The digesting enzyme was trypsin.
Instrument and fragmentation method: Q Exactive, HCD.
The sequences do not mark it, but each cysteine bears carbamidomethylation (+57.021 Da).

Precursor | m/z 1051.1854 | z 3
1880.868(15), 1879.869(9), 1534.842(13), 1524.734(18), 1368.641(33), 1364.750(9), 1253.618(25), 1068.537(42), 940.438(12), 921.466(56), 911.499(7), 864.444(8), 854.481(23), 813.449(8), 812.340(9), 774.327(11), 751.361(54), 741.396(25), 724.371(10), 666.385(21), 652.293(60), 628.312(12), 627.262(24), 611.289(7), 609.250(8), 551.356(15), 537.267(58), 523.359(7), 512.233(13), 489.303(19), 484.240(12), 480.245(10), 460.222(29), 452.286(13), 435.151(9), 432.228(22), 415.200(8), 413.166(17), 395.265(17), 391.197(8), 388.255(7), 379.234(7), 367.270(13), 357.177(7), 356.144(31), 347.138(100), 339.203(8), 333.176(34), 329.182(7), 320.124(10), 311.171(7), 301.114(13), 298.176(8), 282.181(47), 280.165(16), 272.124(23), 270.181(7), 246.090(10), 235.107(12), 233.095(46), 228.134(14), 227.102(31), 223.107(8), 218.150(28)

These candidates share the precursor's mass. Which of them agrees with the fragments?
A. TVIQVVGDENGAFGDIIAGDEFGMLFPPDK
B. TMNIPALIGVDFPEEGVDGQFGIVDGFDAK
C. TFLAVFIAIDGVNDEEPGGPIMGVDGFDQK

Which one? B, TMNIPALIGVDFPEEGVDGQFGIVDGFDAK. Matching the b and y ions to the spectrum gives 0 for A, 21 for B and 1 for C.

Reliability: almost certain
Fragment annotation: y2 (218.150); y3 (333.176); y4 (480.245); y5 (537.267); y6 (652.293); y7 (751.361); y8 (864.444); y9 (921.466); y10 (1068.537); y12 (1253.618); y13 (1368.641); y15 (1524.734); y18 (1879.869); y18^2 (940.438); b2 (233.095); b3 (347.138); b4 (460.222); b6 (628.312); b7 (741.396); b8 (854.481); b9 (911.499); b6-NH3 (611.289); b7-NH3 (724.371); a4 (432.228); int PE (227.102); int NI (228.134); int MN (246.090); int IGV (270.181); int GVD (272.124); int IPA (282.181); int DGQ (301.114); int DGF (320.124); int PEE (356.144); int IPAL (395.265); int PEEG (413.166); int DGFD (435.151); int PALIG (452.286); int PEEGV (512.233); int PALIGV (551.356); int PEEGVD (627.262); y18 iso1 (1880.868)